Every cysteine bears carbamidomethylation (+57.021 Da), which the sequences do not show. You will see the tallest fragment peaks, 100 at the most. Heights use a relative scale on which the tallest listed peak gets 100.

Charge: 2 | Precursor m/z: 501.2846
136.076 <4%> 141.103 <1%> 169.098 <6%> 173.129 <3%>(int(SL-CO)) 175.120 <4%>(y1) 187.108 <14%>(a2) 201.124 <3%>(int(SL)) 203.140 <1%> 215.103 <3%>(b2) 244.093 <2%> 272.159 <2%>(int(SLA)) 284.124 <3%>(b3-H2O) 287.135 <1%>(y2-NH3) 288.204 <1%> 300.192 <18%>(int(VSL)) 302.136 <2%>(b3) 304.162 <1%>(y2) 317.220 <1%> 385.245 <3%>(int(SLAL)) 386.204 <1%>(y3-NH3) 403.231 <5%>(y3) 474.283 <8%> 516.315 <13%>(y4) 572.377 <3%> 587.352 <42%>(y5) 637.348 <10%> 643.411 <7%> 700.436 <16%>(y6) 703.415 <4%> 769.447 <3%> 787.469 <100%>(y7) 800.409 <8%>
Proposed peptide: DVSLALVER - secure, 99%
Modifications: none | Theoretical neutral mass: 1000.5553 Da | Precursor mass error: -0.7 ppm | Share of listed intensity explained: 80% | Bond coverage: 7 of 8 | From protein: Uncharacterized protein (BN1205_003070, B6KH95) | Species: Toxoplasma gondii | Neutral mass: 1000.555 Da

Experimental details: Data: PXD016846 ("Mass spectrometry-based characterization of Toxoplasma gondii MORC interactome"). Species in the dataset: Toxoplasma gondii RH and Toxoplasma gondii PRU. Sample details: genotype: HA-Flag-tagged MORC, ku80 knockout; material: parasite cell extract, affinity purified eluate gel band; treatment: anti-FLAG pull-down of MORC. Digested with trypsin.